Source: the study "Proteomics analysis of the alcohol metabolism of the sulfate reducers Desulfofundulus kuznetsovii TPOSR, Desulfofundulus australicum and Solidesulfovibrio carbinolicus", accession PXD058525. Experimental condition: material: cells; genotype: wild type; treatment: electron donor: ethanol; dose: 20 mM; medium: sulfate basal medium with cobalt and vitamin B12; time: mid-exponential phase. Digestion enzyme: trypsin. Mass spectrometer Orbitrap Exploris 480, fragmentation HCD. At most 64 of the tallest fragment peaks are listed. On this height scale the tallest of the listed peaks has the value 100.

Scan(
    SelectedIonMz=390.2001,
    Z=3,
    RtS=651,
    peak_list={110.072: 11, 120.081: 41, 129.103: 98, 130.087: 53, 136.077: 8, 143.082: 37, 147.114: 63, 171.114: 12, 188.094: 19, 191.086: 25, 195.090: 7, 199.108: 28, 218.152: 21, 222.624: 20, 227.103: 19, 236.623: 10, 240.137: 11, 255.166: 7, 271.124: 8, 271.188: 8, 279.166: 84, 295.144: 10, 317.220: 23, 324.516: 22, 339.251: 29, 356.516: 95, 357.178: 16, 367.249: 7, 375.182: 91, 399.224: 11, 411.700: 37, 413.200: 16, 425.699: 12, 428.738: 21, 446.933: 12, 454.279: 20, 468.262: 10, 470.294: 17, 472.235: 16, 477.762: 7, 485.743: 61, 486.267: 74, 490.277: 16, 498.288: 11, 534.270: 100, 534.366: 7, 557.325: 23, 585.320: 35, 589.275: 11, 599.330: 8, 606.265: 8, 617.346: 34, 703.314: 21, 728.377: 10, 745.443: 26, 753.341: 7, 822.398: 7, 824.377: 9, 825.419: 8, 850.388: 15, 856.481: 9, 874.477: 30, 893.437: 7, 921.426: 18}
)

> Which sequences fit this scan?
1. TPGRYDNFAK (confidence 98%)

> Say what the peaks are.
147.114 -> y(1), 218.152 -> y(2), 240.137 -> y(4) 2+, 485.743 -> y(8) 2+, 534.270 -> y(9) 2+, 356.516 -> y(9) 3+, 199.108 -> b(2), 129.103 -> y(1)-H2O, 130.087 -> y(1)-NH3, 171.114 -> a(2), 589.275 -> int. PGRYD, 120.081 -> imm F, 136.077 -> imm Y